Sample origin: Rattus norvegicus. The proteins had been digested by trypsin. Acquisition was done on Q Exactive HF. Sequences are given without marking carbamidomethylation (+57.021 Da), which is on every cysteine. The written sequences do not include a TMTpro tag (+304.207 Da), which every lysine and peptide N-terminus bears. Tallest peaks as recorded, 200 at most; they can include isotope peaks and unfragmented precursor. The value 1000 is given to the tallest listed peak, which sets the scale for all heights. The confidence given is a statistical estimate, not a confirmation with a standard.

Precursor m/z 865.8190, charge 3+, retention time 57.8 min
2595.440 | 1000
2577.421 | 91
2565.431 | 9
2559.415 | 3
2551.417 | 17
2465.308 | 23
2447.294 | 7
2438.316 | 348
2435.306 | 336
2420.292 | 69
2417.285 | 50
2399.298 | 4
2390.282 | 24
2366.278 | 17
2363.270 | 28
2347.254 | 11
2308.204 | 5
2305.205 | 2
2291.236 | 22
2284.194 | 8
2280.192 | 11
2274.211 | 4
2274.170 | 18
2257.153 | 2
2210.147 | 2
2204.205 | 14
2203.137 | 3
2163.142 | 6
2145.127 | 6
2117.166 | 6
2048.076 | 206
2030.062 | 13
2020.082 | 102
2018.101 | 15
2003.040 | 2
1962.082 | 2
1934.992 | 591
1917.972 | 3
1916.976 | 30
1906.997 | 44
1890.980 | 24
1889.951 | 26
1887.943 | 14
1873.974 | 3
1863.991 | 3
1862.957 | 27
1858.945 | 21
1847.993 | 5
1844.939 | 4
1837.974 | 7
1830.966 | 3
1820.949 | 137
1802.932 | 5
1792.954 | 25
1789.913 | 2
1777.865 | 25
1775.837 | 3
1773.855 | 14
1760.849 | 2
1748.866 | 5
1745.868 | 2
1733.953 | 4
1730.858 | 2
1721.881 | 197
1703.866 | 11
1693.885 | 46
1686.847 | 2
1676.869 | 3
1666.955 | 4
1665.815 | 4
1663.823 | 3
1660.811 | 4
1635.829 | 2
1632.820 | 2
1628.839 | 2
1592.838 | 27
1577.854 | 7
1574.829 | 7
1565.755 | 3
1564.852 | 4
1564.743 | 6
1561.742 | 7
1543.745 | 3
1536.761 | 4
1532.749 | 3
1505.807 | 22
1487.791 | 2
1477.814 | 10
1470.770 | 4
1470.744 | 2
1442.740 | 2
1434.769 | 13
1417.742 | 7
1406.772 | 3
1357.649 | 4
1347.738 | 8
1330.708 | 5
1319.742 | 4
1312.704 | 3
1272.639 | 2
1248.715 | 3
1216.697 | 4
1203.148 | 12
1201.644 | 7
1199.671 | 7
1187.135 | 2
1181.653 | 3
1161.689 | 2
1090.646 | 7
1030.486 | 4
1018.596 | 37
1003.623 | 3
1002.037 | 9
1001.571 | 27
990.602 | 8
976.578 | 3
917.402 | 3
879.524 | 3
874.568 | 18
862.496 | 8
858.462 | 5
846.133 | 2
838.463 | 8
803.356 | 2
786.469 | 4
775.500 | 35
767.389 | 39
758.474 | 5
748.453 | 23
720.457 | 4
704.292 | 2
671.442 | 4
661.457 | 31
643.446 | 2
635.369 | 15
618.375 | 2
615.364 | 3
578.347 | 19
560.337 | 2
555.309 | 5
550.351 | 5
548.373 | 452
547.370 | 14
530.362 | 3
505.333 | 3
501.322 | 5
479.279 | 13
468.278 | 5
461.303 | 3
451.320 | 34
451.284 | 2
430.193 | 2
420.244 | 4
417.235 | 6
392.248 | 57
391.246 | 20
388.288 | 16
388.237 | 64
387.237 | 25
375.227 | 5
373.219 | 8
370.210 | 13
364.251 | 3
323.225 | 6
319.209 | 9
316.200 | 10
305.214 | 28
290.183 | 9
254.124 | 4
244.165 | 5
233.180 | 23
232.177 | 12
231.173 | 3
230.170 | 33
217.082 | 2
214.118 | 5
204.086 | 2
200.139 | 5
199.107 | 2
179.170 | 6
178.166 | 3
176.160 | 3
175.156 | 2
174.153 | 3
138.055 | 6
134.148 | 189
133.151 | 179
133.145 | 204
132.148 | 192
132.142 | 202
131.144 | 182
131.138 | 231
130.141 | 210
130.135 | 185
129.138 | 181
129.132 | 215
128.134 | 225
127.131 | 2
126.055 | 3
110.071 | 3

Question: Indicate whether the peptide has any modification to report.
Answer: No, none.

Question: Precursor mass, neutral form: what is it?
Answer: Taking the proton mass 1.00728 off the m/z and then multiplying by 3 gives 2594.435 Da.

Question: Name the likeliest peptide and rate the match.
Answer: SSVGINRPTMSASEVNIPK
Estimated confidence: high

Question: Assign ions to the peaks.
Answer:
451.320  y1
548.373  y2
661.457  y3
775.500  y4
874.568  y5
1090.646  y7
1161.689  y8
1248.715  y9
1577.854  y12
1733.953  y13
1847.993  y14
2018.101  y16
2117.166  y17
2204.205  y18
392.248  b1
479.279  b2
578.347  b3
635.369  b4
748.453  b5
862.496  b6
1018.596  b7
1216.697  b9
1347.738  b10
1434.769  b11
1505.807  b12
1592.838  b13
1721.881  b14
1820.949  b15
1934.992  b16
2048.076  b17
2145.127  b18
530.362  y2-H2O
643.446  y3-H2O
758.474  y4-NH3
1830.966  y14-NH3
560.337  b3-H2O
1001.571  b7-NH3
1199.671  b9-NH3
1330.708  b10-NH3
1417.742  b11-NH3
1487.791  b12-H2O
1574.829  b13-H2O
1703.866  b14-H2O
1802.932  b15-H2O
1916.976  b16-H2O
2030.062  b17-H2O
364.251  a1
451.284  a2
550.351  a3
720.457  a5
990.602  a7
1319.742  a10
1406.772  a11
1477.814  a12
1564.852  a13
1693.885  a14
1792.954  a15
1906.997  a16
2020.082  a17
2595.440  prec
199.107  int. PT
214.118  int. VN
217.082  int. SE
430.193  int. SEVN
305.214  cleaved tag
127.131  reporter ion
128.134  reporter ion
129.132  reporter ion
129.138  reporter ion
130.135  reporter ion
130.141  reporter ion
131.138  reporter ion
131.144  reporter ion
132.142  reporter ion
132.148  reporter ion
133.145  reporter ion
133.151  reporter ion
134.148  reporter ion
1917.972  b16-H2O iso1

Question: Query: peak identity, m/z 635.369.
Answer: The peak at m/z 635.369 belongs to b4, i.e. the first 4 residues (SSVG), charge 1+.

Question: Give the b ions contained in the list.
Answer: b1, b2, b3, b4, b5, b6, b7, b9, b10, b11, b12, b13, b14, b15, b16, b17 and b18.

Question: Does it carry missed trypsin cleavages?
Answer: It has none.

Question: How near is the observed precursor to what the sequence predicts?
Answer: The m/z should be 865.8188 in theory, so the error is +0.2 ppm.